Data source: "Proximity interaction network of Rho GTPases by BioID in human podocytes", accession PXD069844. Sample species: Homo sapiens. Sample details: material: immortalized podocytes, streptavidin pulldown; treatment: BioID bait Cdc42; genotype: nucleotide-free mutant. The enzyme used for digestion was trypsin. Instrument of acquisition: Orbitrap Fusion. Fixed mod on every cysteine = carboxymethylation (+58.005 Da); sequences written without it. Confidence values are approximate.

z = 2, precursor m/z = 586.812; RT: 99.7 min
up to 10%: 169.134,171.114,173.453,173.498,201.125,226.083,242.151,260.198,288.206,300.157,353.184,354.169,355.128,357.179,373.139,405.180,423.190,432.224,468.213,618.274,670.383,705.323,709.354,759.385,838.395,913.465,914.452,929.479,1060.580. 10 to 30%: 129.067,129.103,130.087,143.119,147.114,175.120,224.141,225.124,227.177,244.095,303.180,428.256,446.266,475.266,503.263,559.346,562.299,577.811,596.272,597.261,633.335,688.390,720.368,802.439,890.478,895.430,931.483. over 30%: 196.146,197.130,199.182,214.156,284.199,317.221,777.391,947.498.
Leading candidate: QLENELEGLK
How sure: 0.99
Other candidates: n/a
Modified residues: none; Chemical formula: C50H85N13O19; Bonds covered: 8 of 9; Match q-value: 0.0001; Source protein: Serine/threonine-protein kinase MRCK alpha (CDC42BPA, Q5VT25); Residues the ladder does not order: Q1-L2
Annotation: {"a2": 214.16, "y3": 317.22, "y1": 147.11, "y1-NH3": 130.09, "y8": 931.48, "y4": 446.27, "y7": 802.44, "b2-H2O": 224.14, "y5": 559.35, "parent-H2O^2": 577.81, "b2-NH3": 225.12, "y1-H2O": 129.10, "b5-H2O": 596.27, "y4-H2O": 428.26, "b5-NH3": 597.26, "b8-H2O": 895.43, "y6": 688.39, "b6-H2O": 709.35, "y6-H2O": 670.38, "LEG internal": 300.16, "y2": 260.20, "y8-H2O": 913.47, "b3-NH3": 354.17, "b2": 242.15, "b3-H2O": 353.18, "ENE-H2O internal": 355.13, "b4-NH3": 468.21, "y8-NH3": 914.45, "LEN internal": 357.18, "b7-H2O": 838.40, "ENE internal": 373.14}
Another precursor seems to contribute: LLGLGSASGSVGR (2+), giving y1 175.12, b2 227.18, b3 284.20, y5 475.27, y6 562.30, y7 633.34, y8 720.37, y9 777.39, y10 890.48, y11 947.50, y12 1060.58